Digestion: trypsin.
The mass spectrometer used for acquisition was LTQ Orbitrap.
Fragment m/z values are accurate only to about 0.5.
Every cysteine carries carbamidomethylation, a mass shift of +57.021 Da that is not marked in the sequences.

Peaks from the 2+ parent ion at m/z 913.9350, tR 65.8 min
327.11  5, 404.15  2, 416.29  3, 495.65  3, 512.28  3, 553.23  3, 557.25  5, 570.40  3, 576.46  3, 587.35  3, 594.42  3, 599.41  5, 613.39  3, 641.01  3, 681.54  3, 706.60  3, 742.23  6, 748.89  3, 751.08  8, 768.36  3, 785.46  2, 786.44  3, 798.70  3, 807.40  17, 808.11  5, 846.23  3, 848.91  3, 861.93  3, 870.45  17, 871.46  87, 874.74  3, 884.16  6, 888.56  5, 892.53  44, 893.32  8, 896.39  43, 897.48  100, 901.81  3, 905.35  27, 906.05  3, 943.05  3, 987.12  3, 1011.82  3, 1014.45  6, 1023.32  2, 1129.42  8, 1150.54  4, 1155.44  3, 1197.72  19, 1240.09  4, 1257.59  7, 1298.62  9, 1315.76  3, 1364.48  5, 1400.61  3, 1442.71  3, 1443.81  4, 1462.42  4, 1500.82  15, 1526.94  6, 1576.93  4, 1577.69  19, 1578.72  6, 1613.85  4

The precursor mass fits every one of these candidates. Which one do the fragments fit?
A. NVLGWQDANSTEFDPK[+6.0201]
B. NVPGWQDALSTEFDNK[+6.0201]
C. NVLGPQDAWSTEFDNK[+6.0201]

Answer: A
The number of matched b and y ions is 18 for A, 4 for B and 8 for C.

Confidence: 0.99
Annotated peaks:
ion	m/z
y4	512.28
y6	742.23
y9	1014.45
y10	1129.42
y11	1257.59
y13	1500.82
y14	1613.85
y14^2	807.40
b3	327.11
b5	570.40
b13	1462.42
b14	1577.69
b5-NH3	553.23
b12-NH3	1298.62
a7	785.46
b14 M+1	1578.72